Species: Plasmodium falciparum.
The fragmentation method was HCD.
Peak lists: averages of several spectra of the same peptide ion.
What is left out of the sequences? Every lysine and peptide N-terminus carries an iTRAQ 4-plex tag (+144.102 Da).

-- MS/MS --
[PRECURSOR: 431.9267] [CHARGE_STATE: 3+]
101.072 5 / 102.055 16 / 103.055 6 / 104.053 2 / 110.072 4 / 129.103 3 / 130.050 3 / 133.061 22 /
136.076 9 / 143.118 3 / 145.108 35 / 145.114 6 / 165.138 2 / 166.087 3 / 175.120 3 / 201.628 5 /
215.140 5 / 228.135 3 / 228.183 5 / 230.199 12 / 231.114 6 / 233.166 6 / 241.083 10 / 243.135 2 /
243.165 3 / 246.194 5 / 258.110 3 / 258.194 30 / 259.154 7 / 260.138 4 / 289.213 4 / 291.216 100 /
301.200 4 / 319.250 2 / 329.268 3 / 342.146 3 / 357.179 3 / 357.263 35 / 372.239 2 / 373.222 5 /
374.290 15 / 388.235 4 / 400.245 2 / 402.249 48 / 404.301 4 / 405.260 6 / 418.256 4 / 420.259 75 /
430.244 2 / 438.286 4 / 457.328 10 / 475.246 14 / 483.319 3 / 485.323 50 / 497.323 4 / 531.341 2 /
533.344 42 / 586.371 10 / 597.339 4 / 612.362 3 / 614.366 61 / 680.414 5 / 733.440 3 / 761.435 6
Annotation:
291.216,y1
420.259,y2
614.366,b4
485.323,b3
402.249,y2-18
533.344,y3
357.263,b2
145.108,tag ion
258.194,b1
102.055,immonium E
230.199,a1
586.371,a4
457.328,a3
761.435,b5
215.140,int LE-28
680.414,y4
101.072,immonium Q
201.628,y2-18^2
597.339,b4-17
228.135,int VQ
258.110,int QE
357.179,int VQE
329.268,a2
733.440,a5
243.135,int LE
ID: IVQEFLEK [99%]
Cleavages seen: 7 of 7
Residues whose order the peaks leave open: none